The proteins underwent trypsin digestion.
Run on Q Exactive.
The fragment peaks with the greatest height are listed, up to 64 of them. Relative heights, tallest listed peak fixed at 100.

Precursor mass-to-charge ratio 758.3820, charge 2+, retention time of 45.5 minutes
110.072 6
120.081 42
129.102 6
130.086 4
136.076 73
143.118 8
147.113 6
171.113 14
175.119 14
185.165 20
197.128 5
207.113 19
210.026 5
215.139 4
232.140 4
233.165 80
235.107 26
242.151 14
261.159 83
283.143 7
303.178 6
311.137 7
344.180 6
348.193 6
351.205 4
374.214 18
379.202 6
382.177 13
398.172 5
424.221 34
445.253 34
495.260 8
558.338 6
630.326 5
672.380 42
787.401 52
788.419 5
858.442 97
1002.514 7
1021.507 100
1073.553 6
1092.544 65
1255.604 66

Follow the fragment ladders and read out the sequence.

Converting the precursor at m/z 758.3820 (2+) to neutral mass gives 1514.749 Da.

y series, C-terminal end first, starting from the mass of water plus a proton (19.018):
y1 175.119: +156.101 = R
y2 232.140: +57.021 = G
y3 303.178: +71.038 = A
y4 374.214: +71.036 = A
y5 445.253: +71.039 = A
y6 558.338: +113.085 = L/I
y7 672.380: +114.042 = N
y8 787.401: +115.021 = D
y9 858.442: +71.041 = A
y10 1021.507: +163.065 = Y
y11 1092.544: +71.037 = A
y12 1255.604: +163.060 = Y
Last y ion to whole peptide (MH+): 260.15 = a gap, perhaps F + L/I

The b-ion series, read from the N-terminus, with a start of 1.007 (one proton):
b2 261.159: +260.152 = a gap, perhaps F + L/I
b3 424.221: +163.062 = Y
b4 495.260: +71.039 = A

Putting the steps together: [260.152 Da]YAYADNLAAAGR. This is not a full sequence. Any L could be I.

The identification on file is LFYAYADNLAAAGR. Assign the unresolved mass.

The gap of 260.152 is LF, calculated 260.152.
Total: 1514.752 Da calculated, 1514.749 Da from the precursor.

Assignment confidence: 99%
Peak labels: imm(F) (120.081), imm(Y) (136.076), y1 (175.119), YA-CO internal (207.113), y2 (232.140), a2 (233.165), YA internal (235.107), b2 (261.159), FY-CO internal (283.143), y3 (303.178), FY internal (311.137), y4 (374.214), FYA internal (382.177), YAY internal (398.172), b3 (424.221), y5 (445.253), b4 (495.260), y6 (558.338), y7 (672.380), y8 (787.401), y9 (858.442), y10 (1021.507), y11 (1092.544), y12 (1255.604)